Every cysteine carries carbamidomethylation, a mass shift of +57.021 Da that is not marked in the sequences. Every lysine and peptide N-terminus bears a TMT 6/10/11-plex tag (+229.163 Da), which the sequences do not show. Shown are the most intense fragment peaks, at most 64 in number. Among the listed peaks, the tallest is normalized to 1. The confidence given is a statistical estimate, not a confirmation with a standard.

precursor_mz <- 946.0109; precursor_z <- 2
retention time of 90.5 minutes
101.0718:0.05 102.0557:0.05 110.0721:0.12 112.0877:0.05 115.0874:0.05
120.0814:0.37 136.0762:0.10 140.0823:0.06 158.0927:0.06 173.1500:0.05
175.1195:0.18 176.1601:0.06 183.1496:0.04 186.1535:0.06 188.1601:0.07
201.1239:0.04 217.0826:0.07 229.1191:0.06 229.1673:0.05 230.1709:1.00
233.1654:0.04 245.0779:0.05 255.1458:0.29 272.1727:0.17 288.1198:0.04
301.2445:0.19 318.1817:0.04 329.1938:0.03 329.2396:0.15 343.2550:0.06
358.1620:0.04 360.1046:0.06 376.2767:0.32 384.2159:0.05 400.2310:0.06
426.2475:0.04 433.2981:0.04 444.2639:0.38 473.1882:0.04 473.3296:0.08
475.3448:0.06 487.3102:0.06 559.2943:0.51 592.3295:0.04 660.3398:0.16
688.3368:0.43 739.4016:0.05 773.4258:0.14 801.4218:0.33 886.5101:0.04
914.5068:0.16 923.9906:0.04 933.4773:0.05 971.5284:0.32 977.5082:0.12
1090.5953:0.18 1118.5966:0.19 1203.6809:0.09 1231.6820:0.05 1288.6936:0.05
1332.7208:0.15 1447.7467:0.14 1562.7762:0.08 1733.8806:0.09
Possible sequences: {"VDDEILGFISEATPR": "near certain"}
Mods: only the fixed ones
Formula: C81[13C]4H136N19[15N]O28
Calculated mass: 1889.9937 Da
Backbone bonds with an ion: 12 of 14
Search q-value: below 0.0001
Protein: Lamina-associated polypeptide 2, isoforms alpha/zeta (Tmpo, Q61033)
Protein positions: 535-549
Protein's organism: Mus musculus
Order taken from the database: S10-E11, A12-T13
Fragment ions: 230.1709: intact tag, 559.2943: b3, 688.3368: b4, 444.2639: b2, 120.0814: F immonium, 801.4218: b5, 971.5284: b7, 255.1458: y2-NH3, 301.2445: a1, 1118.5966: b8, 175.1195: y1, 1090.5953: y10, 272.1727: y2, 660.3398: y6, 914.5068: b6, 1332.7208: y12, 329.2396: b1, 773.4258: a5, 1447.7467: b11, 977.5082: y9, 1203.6809: y11, 1562.7762: y14, 217.0826: internal-SE, 158.0927: y1-NH3, 360.1046: internal-DDE, 112.0877: R-NH3 immonium, 245.0779: internal-DE, 102.0557: E immonium, 1231.6820: b9, 358.1620: internal-DEI, 426.2475: y4-H2O, 473.1882: internal-DDEI, 288.1198: internal-SEA, 318.1817: internal-LGF, 201.1239: internal-IS, 886.5101: a6

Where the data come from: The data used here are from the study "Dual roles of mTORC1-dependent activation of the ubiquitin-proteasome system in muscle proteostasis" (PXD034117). Derived from Mus musculus. Experimental condition: material: skeletal muscle. Proteolytic enzyme: trypsin. Instrument: Q Exactive HF.